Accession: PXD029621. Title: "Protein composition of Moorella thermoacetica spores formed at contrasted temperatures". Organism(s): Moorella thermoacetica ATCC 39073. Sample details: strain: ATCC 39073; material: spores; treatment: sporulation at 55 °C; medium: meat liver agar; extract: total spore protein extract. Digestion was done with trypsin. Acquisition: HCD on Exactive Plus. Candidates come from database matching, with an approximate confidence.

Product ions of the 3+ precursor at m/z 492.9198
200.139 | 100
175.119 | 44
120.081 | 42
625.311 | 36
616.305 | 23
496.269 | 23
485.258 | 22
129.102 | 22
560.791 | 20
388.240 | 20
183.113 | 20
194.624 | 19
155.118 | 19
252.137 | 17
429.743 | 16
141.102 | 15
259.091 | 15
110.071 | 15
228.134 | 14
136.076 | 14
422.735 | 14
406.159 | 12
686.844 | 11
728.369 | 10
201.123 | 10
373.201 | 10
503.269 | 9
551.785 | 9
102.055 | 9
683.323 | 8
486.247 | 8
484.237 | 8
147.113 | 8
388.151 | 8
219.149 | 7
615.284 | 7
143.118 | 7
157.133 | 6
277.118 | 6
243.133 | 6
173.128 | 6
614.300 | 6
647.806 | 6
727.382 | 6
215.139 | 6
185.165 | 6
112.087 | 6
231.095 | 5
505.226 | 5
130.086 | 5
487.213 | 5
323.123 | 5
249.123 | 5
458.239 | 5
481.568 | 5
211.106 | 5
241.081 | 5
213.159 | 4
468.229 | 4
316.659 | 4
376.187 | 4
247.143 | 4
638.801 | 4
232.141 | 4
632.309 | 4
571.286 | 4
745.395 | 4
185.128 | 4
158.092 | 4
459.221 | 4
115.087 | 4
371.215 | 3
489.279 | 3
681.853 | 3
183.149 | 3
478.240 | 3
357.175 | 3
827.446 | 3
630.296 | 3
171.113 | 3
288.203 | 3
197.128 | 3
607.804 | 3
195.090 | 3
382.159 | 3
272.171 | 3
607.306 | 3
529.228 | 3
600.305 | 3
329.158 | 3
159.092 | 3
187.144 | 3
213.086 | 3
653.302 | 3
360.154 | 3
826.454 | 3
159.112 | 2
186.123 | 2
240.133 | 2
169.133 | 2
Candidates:
* NIEEFVLEDGRR (0.99)
PTMs: none; Calculated mass: 1475.7369 Da; Intensity explained: 64%; Observed mass: 1475.738 Da; Residues whose order the peaks leave open: G10-R11
Peaks accounted for: 102.06 E immonium | 112.09 R-17 immonium | 120.08 F immonium | 158.09 y1-17 | 175.12 y1 | 185.17 int. VL-28 | 194.62 y3(2+) | 200.14 a2 | 211.11 b2-17 | 213.16 int. VL | 219.15 int. FV-28 | 228.13 b2 | 231.10 int. EE-28 | 241.08 int. EE-18 | 243.13 y4-18(2+) | 247.14 int. FV | 249.12 int. EF-28 | 252.14 y4(2+) | 259.09 int. EE | 277.12 int. EF | 316.66 y5(2+) | 329.16 int. DGR | 357.18 b3 | 371.22 y3-17 | 373.20 y6(2+) | 376.19 int. EFV | 388.15 int. EEF-18 | 388.24 y3 | 406.16 int. EEF | 422.74 y7(2+) | 485.26 y4-18 | 496.27 y8(2+) | 503.27 y4 | 505.23 int. EEFV | 551.79 y9-18(2+) | 560.79 y9(2+) | 614.30 y5-18 | 616.31 y10-18(2+) | 625.31 y10(2+) | 632.31 y5 | 681.85 y11(2+) | 727.38 y6-18 | 728.37 y6-17 | 745.40 y6 | 826.45 y7-18